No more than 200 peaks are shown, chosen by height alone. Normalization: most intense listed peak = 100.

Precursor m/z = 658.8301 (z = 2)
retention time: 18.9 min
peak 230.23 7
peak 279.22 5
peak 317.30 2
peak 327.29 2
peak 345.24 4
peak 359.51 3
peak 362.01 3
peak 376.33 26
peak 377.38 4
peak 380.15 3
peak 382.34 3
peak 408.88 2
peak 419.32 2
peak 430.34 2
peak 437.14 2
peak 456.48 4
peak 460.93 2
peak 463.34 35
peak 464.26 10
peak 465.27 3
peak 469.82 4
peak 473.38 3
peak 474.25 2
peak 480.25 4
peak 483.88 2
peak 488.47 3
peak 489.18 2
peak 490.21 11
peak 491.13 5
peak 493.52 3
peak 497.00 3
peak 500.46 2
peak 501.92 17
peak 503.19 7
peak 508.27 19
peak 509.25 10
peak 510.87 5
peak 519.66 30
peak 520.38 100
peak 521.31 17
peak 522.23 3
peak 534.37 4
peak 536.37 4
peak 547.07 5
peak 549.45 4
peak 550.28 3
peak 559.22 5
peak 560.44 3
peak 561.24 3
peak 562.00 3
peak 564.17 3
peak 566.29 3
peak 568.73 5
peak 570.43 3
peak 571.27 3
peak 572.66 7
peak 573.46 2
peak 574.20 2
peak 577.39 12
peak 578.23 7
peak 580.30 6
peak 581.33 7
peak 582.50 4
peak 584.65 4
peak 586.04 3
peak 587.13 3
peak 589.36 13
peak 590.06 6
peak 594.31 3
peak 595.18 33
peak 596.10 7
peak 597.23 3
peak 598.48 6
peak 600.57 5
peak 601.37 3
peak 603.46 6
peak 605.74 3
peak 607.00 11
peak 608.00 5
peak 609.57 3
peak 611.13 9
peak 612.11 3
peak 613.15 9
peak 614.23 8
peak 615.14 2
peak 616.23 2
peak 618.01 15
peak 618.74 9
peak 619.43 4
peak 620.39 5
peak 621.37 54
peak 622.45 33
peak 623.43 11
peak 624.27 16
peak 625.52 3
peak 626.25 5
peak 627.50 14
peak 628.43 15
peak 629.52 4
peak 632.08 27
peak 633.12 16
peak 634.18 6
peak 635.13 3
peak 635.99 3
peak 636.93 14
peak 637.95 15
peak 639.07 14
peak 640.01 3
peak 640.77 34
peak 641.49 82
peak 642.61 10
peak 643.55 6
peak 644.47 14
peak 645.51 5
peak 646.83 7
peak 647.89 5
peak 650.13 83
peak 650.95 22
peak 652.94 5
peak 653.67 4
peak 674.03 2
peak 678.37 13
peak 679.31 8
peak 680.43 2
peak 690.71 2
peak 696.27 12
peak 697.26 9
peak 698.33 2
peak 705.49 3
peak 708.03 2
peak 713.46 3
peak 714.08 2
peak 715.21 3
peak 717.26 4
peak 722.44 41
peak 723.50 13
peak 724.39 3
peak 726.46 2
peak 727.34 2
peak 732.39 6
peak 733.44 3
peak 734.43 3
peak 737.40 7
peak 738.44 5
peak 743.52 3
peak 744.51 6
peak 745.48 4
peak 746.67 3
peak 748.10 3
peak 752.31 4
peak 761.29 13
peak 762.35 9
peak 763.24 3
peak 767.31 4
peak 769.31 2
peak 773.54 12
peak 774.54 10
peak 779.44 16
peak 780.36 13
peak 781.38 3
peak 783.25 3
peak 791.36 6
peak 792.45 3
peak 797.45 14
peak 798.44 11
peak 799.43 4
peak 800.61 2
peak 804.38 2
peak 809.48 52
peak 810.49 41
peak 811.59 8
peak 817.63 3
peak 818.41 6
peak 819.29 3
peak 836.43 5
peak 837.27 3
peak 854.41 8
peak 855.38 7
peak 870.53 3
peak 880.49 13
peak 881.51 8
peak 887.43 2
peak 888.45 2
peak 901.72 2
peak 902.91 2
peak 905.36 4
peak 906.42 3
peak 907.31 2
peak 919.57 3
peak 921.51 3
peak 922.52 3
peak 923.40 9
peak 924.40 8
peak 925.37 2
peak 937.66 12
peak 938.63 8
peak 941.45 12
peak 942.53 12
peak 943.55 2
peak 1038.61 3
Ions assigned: 376.33 = y1; 377.38 = y1 M+1; 380.15 = b3; 437.14 = b4; 463.34 = y2; 464.26 = y2 M+1; 490.21 = b5-H2O; 508.27 = b5; 520.38 = y3; 521.31 = y3 M+1; 577.39 = y10^2+ or b6-H2O; 595.18 = b6; 596.10 = b6 M+1; 621.37 = y4; 650.13 = precursor-H2O^2+; 678.37 = b7-H2O; 696.27 = b7; 722.44 = y5; 723.50 = y5 M+1; 779.44 = b8-H2O; 797.45 = b8; 809.48 = y6; 854.41 = b9; 880.49 = y7; 881.51 = y7 M+1; 919.57 = y8-H2O; 923.40 = b10-H2O; 937.66 = y8; 938.63 = y8 M+1; 941.45 = b10; 1038.61 = y9
Top hit: YDTGASTTGSK[TMT6plex] (0.99)
Molecular formula: C52[13C]4H90N13[15N]O22
Calculated mass: 1315.6459 Da
Bonds covered: 9 of 10
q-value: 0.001
From protein: Nuclear receptor corepressor 2 (NCOR2, Q9Y618)
Protein positions: 1459-1469
Neutral mass: 1315.646 Da
Order not shown by the fragments: Y1-D2

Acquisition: Taxon: Homo sapiens. Sample details: material: GFP-trap pulldown from cultured cells; treatment: GFP-trap pull-down; method: TMT 10plex, high-pH fractionated, SPS-MS3, Proteome Discoverer result file. Proteolysis was carried out with trypsin. Note that fragmentation was by CID. Fragment m/z values are accurate only to about 0.5.